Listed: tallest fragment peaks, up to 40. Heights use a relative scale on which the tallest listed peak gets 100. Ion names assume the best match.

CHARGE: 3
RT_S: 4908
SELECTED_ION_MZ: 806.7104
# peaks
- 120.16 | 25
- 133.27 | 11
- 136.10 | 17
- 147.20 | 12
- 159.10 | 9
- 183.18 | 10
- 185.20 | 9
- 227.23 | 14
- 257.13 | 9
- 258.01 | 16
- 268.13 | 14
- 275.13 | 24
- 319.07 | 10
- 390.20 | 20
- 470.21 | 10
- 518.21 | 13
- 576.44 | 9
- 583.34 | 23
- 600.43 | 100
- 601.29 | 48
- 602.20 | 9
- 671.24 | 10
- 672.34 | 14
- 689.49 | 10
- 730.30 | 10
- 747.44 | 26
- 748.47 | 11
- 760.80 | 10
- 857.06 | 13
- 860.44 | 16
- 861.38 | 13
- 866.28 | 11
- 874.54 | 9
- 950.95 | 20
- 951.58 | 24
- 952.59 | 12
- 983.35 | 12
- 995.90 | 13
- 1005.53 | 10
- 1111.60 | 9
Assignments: 600.43 is y5 | 601.29 is y5 13C | 747.44 is y6 | 120.16 is imm. F | 275.13 is y2 | 951.58 is y8 | 583.34 is y5-NH3 | 390.20 is y3 | 136.10 is imm. Y | 672.34 is b7-NH3 | 268.13 is b3-H2O | 147.20 is y1 | 952.59 is y8 13C | 748.47 is y6 13C | 470.21 is b5-NH3 | 689.49 is b7 | 1111.60 is y9
Interpretation: ATISNMAPEYGATC[+57.0215]GFFPIDQK
Probability: 0.90
Chemical formula: C107H160N26O34S2
Calculated mass: 2417.1032 Da
Share of listed intensity explained: 60%
Bond coverage: 8 of 21

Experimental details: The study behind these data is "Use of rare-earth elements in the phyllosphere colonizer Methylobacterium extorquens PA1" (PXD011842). Species sampled: Methylorubrum extorquens PA1. Sample conditions: strain: PA1; material: bacterial cells. Cleavage enzyme: trypsin. Which instrument and fragmentation? Orbitrap Fusion and HCD. Fragment m/z values are accurate only to about 0.5.